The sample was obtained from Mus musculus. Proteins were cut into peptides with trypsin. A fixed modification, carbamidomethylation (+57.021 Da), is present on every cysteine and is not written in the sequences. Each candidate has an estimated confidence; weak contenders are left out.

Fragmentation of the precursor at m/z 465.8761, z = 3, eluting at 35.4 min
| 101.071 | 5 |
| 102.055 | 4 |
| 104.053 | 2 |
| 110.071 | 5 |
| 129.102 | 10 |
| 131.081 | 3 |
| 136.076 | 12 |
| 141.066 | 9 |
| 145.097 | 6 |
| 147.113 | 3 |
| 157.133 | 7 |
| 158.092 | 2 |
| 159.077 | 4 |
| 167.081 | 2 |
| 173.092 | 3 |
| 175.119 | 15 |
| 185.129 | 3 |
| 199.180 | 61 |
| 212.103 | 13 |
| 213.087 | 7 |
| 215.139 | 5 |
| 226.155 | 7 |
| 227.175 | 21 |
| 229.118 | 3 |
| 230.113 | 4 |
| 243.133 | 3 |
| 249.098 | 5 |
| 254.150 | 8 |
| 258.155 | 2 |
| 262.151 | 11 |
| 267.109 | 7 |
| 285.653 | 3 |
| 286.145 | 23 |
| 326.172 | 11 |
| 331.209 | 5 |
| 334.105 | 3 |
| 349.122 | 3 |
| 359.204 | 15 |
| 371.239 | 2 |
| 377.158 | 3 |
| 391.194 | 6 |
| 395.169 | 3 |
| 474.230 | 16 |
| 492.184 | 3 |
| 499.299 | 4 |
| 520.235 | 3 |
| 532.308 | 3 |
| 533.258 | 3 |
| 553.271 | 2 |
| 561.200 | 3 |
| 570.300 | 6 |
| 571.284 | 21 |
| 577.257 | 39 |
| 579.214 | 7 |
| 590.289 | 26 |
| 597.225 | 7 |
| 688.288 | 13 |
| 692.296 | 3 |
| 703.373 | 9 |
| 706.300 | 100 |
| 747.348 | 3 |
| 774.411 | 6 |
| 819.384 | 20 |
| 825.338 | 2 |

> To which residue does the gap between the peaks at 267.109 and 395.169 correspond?
Here the gap is 128.060, a match for glutamine (Q) with its residue mass of 128.059.

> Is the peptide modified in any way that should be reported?
Yes; deamidation on N9.

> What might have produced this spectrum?
EHQDSLDPN[Deamidated]SPR (almost certain)

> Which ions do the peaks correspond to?
y5²⁺ = 286.145, y5 = 571.284, y4 = 474.230, y1 = 175.119, y3 = 359.204, internal-LDP = 326.172, b5 = 597.225, b5-H2O = 579.214, b2 = 267.109, y7-H2O²⁺ = 391.194, b2-H2O = 249.098, imm H = 110.071, imm Q = 101.071, a1 = 102.055, b3 = 395.169, b4-H2O = 492.184, b3-H2O = 377.158, b6-H2O = 692.296, y1-NH3 = 158.092, y5-H2O = 553.271, b7 = 825.338